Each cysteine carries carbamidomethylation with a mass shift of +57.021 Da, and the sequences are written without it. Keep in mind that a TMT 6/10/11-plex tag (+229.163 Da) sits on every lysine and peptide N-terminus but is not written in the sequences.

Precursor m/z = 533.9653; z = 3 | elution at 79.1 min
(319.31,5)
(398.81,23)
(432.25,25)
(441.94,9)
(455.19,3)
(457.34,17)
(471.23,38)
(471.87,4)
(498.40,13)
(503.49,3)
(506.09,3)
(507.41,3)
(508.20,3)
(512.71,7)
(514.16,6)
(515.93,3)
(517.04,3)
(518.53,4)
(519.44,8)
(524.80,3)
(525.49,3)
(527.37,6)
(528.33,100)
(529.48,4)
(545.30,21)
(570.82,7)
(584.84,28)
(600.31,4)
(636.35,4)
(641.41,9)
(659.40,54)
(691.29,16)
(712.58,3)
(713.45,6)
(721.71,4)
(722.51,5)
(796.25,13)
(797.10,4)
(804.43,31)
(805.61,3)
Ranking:
* VTTCIHNILSGR - 0.99
Precursor error: -1.5 ppm
Intensity explained: 53%
Backbone bonds with an ion: 8 of 11
Protein match: Oxysterol-binding protein-related protein 6 (Osbpl6, Q8BXR9)
Location: 754-765
Organism: Mus musculus
Precursor neutral mass: 1598.874 Da
Annotation: {"y7++": 398.81, "y4": 432.25, "y8++": 455.19, "b6++": 471.23, "b7-H2O++": 519.44, "y5": 545.30, "b8++": 584.84, "y11++": 636.35, "b9++": 641.41, "y6": 659.40, "b4": 691.29, "b11++": 713.45, "b5": 804.43, "b5 isotope": 805.61}

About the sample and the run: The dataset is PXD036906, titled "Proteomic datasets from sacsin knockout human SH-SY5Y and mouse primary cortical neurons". Species sampled: Mus musculus. The peptides result from digestion with trypsin. Fragmentation type: CID. Fragments were measured at unit resolution, so match them within 0.5 m/z.